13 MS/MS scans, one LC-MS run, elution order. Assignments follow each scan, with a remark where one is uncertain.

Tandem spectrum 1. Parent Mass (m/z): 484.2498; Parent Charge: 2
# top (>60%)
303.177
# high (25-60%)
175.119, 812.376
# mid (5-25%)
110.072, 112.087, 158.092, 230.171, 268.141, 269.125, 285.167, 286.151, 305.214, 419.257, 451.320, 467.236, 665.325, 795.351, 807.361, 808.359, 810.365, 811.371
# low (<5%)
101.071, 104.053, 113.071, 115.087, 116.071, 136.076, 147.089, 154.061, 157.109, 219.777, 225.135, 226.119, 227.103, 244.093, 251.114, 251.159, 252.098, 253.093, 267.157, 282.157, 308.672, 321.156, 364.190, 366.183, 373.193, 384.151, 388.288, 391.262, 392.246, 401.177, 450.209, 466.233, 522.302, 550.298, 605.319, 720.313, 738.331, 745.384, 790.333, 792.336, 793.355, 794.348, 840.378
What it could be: {"[+304.2071]-GGGEMGR": "90%"}
Modified residues: a TMTpro tag on the N-terminus | Bonds covered: 3 of 6 | Observed mass: 966.485 Da
Identified fragments:
y1: 175.119
b2: 419.257
whole tag: 305.214
y1-NH3: 158.092
imm(R-NH3): 112.087
y1-H2O: 157.109
imm(M): 104.053
b4: 605.319
a2: 391.262

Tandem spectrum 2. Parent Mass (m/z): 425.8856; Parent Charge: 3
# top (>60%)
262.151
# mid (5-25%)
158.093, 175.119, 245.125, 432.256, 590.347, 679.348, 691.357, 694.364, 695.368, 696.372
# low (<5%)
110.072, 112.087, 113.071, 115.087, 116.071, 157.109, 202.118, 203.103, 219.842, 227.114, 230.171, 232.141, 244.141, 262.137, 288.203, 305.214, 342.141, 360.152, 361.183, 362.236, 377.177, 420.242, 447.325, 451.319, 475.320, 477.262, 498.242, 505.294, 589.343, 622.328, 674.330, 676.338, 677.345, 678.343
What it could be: {"[+304.2071]-AELC[+57.0215]HGER": "90%"}
Modified residues: a TMTpro tag on the N-terminus and carbamidomethylation on C4 | Bonds covered: 4 of 7 | Observed mass: 1274.635 Da
Identified fragments:
y1: 175.119
y1-NH3: 158.093
imm(R-NH3): 112.087
b2: 505.294
imm(H): 110.072
y3: 361.183
whole tag: 305.214
y4: 498.242
y1-H2O: 157.109
y6-H2O++: 377.177

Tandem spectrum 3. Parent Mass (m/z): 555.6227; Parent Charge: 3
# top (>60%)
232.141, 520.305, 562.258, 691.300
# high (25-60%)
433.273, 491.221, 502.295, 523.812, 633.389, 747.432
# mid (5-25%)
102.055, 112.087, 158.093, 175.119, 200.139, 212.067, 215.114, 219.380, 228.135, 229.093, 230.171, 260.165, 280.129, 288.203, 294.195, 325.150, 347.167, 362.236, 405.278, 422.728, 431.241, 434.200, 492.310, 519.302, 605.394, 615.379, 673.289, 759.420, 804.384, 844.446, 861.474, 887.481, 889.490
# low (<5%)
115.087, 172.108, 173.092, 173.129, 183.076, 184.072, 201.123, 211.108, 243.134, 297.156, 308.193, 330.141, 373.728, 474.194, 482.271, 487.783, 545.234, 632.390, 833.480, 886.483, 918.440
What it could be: {"[+304.2071]-GASINNLEAGSDGR": "99%"}
Modified residues: a TMTpro tag on the N-terminus | Bonds covered: 13 of 13 | Observed mass: 1663.846 Da
Identified fragments:
b3: 520.305
y2: 232.141
y6: 562.258
y7: 691.300
b4: 633.389
b5: 747.432
y5: 491.221
b2: 433.273
b3-H2O: 502.295
b6: 861.474
y1: 175.119
y7-H2O: 673.289
y1-NH3: 158.093
a4: 605.394
internal NN: 229.093
y8: 804.384
a3: 492.310
b4-H2O: 615.379
y2-NH3: 215.114
b6-NH3: 844.446
b1: 362.236
imm(R-NH3): 112.087
internal IN: 228.135
a2: 405.278
internal IN-CO: 200.139
y4: 434.200
imm(E): 102.055
y3: 347.167
y5-NH3: 474.194
y3-NH3: 330.141
a6: 833.480
y6-NH3: 545.234
internal SI-CO: 173.129
internal LE: 243.134
internal SI: 201.123

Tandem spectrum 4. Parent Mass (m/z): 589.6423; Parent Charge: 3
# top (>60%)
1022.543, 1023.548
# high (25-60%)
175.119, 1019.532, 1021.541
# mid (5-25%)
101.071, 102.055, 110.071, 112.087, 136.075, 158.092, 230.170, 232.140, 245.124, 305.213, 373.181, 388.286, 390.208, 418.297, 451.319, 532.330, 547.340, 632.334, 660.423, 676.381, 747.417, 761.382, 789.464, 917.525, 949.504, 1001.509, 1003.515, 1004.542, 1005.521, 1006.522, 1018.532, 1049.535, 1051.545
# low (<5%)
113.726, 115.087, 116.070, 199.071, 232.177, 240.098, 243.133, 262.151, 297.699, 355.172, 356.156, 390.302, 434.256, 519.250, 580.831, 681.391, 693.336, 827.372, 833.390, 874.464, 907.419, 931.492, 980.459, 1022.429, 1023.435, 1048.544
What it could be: {"[+304.2071]-EIEAIGGNTSASASR": "99%"}
Modified residues: a TMTpro tag on the N-terminus | Bonds covered: 8 of 14 | Observed mass: 1765.905 Da
Identified fragments:
y1: 175.119
b2: 547.340
imm(E): 102.055
whole tag: 305.213
y1-NH3: 158.092
imm(R-NH3): 112.087
y2-NH3: 245.124
b3: 676.381
b4: 747.417
b6: 917.525
b1: 434.256
y10: 907.419
y2: 262.151

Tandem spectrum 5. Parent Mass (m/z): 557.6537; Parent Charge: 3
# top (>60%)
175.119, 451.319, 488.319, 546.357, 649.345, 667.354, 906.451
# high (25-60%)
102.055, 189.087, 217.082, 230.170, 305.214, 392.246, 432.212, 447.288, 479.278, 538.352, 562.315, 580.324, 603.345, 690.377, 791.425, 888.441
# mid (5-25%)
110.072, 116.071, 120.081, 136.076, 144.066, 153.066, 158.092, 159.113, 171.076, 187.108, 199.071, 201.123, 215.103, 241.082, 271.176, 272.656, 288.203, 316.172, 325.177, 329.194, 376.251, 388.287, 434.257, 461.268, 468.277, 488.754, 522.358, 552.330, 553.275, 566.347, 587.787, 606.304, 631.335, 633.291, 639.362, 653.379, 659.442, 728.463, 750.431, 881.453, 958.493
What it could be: {"[+304.2071]-AAVISEEESK[+304.2071]": "99%"}
Modified residues: a TMTpro tag on the N-terminus and a TMTpro tag on K10 | Bonds covered: 6 of 9 | Protein's organism: Arabidopsis thaliana | Observed mass: 1669.939 Da
Identified fragments:
b3: 546.357
y1: 451.319
imm(E): 102.055
y2: 538.352
b2: 447.288
whole tag: 305.214
b4: 659.442
b1: 376.251
b5-H2O: 728.463
Probable second peptide in the scan: [+304.2071]-SSTSVDTSDSLLR (3+), giving y1 175.119, y2 288.203, b2 479.278, y4 488.319, b3 580.324, y5 603.345, b4 667.354, y6 690.377, y7 791.425, b6 881.453, y8 906.451

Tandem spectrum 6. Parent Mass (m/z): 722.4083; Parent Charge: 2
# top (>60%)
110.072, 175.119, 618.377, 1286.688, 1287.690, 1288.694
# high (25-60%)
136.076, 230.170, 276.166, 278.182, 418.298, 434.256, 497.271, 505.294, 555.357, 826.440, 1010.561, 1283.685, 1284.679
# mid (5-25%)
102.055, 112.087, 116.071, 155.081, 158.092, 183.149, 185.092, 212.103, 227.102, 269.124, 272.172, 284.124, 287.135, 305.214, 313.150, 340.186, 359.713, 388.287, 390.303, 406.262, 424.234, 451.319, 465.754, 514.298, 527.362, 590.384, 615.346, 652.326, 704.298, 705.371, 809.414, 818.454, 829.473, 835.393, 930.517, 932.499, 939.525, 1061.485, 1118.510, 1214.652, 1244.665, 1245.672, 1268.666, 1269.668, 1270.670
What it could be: {"[+304.2071]-EAIPNTPLER": "99%"}
Modified residues: a TMTpro tag on the N-terminus | Bonds covered: 6 of 9 | Protein's organism: Arabidopsis thaliana | Observed mass: 1442.802 Da
Identified fragments:
y1: 175.119
b3: 618.377
y7: 826.440
b2: 505.294
b1: 434.256
y9: 1010.561
y4-NH3: 497.271
y4: 514.298
whole tag: 305.214
y7-NH3: 809.414
internal PNT: 313.150
a3: 590.384
internal PLE: 340.186
y8: 939.525
y1-NH3: 158.092
a1: 406.262
y5: 615.346
b6: 930.517
imm(R-NH3): 112.087
b5: 829.473
imm(E): 102.055
y2-NH3: 287.135
internal PNTPLE: 652.326

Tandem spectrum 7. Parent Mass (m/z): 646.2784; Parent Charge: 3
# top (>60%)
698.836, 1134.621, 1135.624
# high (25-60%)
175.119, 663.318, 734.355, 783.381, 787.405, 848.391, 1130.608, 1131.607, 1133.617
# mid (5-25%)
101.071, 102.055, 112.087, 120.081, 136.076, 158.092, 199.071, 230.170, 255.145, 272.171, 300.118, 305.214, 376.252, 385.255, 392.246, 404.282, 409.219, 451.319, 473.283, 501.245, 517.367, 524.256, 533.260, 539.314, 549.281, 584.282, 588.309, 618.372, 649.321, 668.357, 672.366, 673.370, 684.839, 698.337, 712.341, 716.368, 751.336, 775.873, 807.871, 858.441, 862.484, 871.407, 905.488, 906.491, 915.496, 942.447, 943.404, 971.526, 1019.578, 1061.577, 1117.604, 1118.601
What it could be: {"[+304.2071]-SFEDM[+15.9949]C[+57.0215]AQM[+15.9949]YYR": "90%"}
Modified residues: a TMTpro tag on the N-terminus, oxidation on M5, carbamidomethylation on C6 and oxidation on M9 | Bonds covered: 6 of 11 | Observed mass: 1935.813 Da
Identified fragments:
y1: 175.119
b4: 783.381
imm(Y): 136.076
y5-CH4SO: 712.341
imm(E): 102.055
b1: 392.246
b3: 668.357
b2: 539.314
whole tag: 305.214
y1-NH3: 158.092
imm(Q): 101.071
y7-CH4SO: 943.404
imm(R-NH3): 112.087
imm(F): 120.081
y3: 501.245
y4-CH4SO: 584.282
Probable second peptide in the scan: [+304.2071]-ADRDESSPYAAM[+15.9949]LAAQDVAQR (4+), giving y4 473.283, y5 588.309, y6 716.368, y7 787.405, y8 858.441, y9 971.526

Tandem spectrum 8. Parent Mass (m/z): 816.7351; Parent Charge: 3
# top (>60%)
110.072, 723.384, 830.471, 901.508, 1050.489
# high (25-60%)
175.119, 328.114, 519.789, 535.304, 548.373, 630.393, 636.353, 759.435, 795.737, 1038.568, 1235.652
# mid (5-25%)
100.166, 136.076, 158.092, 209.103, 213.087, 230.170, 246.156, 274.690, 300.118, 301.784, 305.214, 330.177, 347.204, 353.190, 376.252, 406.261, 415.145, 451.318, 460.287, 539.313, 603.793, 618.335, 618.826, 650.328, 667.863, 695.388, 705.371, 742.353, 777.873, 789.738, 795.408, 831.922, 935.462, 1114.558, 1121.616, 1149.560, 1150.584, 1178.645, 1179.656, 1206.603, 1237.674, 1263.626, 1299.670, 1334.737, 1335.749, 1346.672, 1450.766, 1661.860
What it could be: {"[+304.2071]-TETSPDDVGGM[+15.9949]HAAEGILTAR": "99%"}
Modified residues: a TMTpro tag on the N-terminus and oxidation on M11 | Bonds covered: 16 of 20 | Observed mass: 2447.183 Da
Identified fragments:
y9: 901.508
imm(H): 110.072
y8: 830.471
b4: 723.384
b7: 1050.489
y6: 630.393
internal PDD: 328.114
y10: 1038.568
p-CH4SO+++ isotope: 795.737
y1: 175.119
y7: 759.435
y13-CH4SO: 1235.652
b3: 636.353
b2: 535.304
y10++: 519.789
b8: 1149.560
b6: 935.462
internal HA: 209.103
p-CH4SO+++: 795.408
y4: 460.287
b4-H2O: 705.371
b1: 406.261
whole tag: 305.214
y3: 347.204
internal PD: 213.087
y3-NH3: 330.177
a4: 695.388
y2: 246.156
b3-H2O: 618.335
internal SPD: 300.118
internal SPDD: 415.145
y13++: 650.328
y1-NH3: 158.092

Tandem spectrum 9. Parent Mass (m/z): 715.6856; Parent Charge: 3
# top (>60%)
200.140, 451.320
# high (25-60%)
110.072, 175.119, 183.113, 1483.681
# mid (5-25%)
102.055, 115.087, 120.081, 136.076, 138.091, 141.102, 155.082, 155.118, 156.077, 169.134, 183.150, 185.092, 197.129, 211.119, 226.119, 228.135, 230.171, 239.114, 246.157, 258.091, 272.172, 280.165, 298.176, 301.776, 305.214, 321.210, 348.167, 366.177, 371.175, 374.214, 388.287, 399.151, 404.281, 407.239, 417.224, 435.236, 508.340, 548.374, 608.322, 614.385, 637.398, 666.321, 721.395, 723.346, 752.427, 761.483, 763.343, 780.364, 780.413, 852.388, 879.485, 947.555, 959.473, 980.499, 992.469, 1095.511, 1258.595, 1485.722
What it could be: {"[+304.2071]-DTSDEASAAGPSDWK[+304.2071]": "90%"}
Modified residues: a TMTpro tag on the N-terminus and a TMTpro tag on K15 | Bonds covered: 6 of 14 | Protein's organism: Arabidopsis thaliana | Observed mass: 2144.035 Da
Identified fragments:
y1: 451.320
b4: 723.346
whole tag: 305.214
imm(E): 102.055
y2: 637.398
b5: 852.388
y3: 752.427
b3: 608.322

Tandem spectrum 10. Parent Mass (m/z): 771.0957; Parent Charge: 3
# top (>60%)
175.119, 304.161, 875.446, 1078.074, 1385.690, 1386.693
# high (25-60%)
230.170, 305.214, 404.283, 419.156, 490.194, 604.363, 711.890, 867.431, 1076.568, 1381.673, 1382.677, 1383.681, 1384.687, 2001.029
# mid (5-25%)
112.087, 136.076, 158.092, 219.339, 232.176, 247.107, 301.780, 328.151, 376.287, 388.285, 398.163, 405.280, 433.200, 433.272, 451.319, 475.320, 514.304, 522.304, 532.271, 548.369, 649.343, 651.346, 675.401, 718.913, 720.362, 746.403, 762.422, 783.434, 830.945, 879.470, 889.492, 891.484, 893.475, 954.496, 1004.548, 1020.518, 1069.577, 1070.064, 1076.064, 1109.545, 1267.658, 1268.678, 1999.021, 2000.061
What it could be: {"[+304.2071]-VAEAVDK[+304.2071]DELTVEER": "99%"}
Modified residues: a TMTpro tag on the N-terminus and a TMTpro tag on K7 | Bonds covered: 11 of 14 | Observed mass: 2310.265 Da
Identified fragments:
y1: 175.119
y7: 875.446
y2: 304.161
b1: 404.283
whole tag: 305.214
y9++: 711.890
b3: 604.363
a1: 376.287
b2: 475.320
b4: 675.401
b6: 889.492
y6: 746.403
b9++: 783.434
b8++: 718.913
y14++: 954.496
imm(R-NH3): 112.087
y1-NH3: 158.092
b13++: 1004.548
y3: 433.200
y4: 532.271
Probable second peptide in the scan: [+304.2071]-QSELEEIYAR (2+), giving y4 522.304, b3 649.343, y5 651.346, y7 893.475, b6 1020.518, y9 1109.545

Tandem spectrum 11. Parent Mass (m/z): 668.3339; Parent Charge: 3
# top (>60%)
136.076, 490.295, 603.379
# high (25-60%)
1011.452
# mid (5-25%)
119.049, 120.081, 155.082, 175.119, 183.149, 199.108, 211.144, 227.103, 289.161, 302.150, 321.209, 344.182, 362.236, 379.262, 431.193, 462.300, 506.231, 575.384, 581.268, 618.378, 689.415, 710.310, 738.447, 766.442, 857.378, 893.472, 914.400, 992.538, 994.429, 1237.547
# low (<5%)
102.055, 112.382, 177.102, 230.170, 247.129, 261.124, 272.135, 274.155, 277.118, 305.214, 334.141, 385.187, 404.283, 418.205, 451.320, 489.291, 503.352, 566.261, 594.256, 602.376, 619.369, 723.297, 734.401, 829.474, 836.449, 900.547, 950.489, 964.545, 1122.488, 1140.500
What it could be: {"[+304.2071]-GQIYPEPGFEYENR": "99%"}
Modified residues: a TMTpro tag on the N-terminus | Bonds covered: 13 of 13 | Protein's organism: Arabidopsis thaliana | Observed mass: 2001.980 Da
Identified fragments:
imm(Y): 136.076
b2: 490.295
b3: 603.379
y8: 1011.452
y10: 1237.547
b4: 766.442
y7: 914.400
a3: 575.384
internal PE-CO: 199.108
internal PE: 227.103
y4: 581.268
y2: 289.161
imm(F): 120.081
internal PG: 155.082
a2: 462.300
b1: 362.236
y6: 857.378
a4: 738.447
y1: 175.119
y5: 710.310
y8++: 506.231
internal EPGF: 431.193
b6: 992.538
y8-NH3: 994.429
internal PGF: 302.150
y2-NH3: 272.135
a6: 964.545
whole tag: 305.214
y3: 418.205
internal PGFEYE: 723.297
internal FE: 277.118
imm(E): 102.055
y9: 1140.500
y9-H2O: 1122.488
internal GFE: 334.141
internal PGFEY: 594.256
internal YP: 261.124

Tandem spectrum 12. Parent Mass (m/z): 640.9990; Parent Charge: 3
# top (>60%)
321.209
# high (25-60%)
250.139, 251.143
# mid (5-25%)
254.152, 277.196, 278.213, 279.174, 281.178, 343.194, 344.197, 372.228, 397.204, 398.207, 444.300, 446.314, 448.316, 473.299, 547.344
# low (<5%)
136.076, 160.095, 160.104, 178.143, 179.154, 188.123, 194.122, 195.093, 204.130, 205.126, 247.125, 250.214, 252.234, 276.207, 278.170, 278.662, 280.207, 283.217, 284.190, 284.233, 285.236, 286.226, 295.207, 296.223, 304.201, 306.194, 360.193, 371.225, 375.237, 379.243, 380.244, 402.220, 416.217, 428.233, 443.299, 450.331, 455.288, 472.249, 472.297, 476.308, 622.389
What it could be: {"[+304.2071]-HNYLVM[+15.9949]DVEDIPR": "60%"}
Observed mass: 1919.975 Da
Identified fragments:
b2++: 278.662
imm(Y): 136.076
b3++: 360.193

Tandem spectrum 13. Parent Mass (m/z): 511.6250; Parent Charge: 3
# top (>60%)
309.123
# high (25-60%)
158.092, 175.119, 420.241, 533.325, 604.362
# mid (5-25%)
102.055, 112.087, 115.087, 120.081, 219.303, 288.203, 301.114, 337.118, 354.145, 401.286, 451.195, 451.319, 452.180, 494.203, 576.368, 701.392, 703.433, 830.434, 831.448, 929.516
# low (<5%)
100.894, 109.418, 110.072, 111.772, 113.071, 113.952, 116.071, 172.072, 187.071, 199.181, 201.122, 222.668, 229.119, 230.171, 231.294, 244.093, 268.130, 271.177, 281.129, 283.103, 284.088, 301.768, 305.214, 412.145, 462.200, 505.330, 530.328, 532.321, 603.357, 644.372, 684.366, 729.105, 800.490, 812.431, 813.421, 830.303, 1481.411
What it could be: {"[+304.2071]-DLAVEGNEIIR": "99%"}
Modified residues: a TMTpro tag on the N-terminus | Bonds covered: 10 of 10 | Protein's organism: Arabidopsis thaliana | Observed mass: 1531.853 Da
Identified fragments:
b3: 604.362
b2: 533.325
b1: 420.241
y1-NH3: 158.092
y1: 175.119
y6: 701.392
y7: 830.434
imm(R-NH3): 112.087
imm(E): 102.055
b4: 703.433
y2: 288.203
y3: 401.286
internal EGN: 301.114
a3: 576.368
internal VE: 229.119
internal EGN-H2O: 283.103
y5: 644.372
a2: 505.330
y7-H2O: 812.431
y4: 530.328
y6-NH3: 684.366
y2-NH3: 271.177
internal NE: 244.093
internal GN: 172.072
internal VE-CO: 201.122
whole tag: 305.214
internal EG: 187.071

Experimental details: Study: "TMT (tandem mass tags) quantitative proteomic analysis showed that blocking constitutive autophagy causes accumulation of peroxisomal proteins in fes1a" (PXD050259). The material is from Arabidopsis thaliana. The sample: material: seedlings; medium: MS solid medium. Enzyme: trypsin. Acquisition: HCD on Q Exactive HF.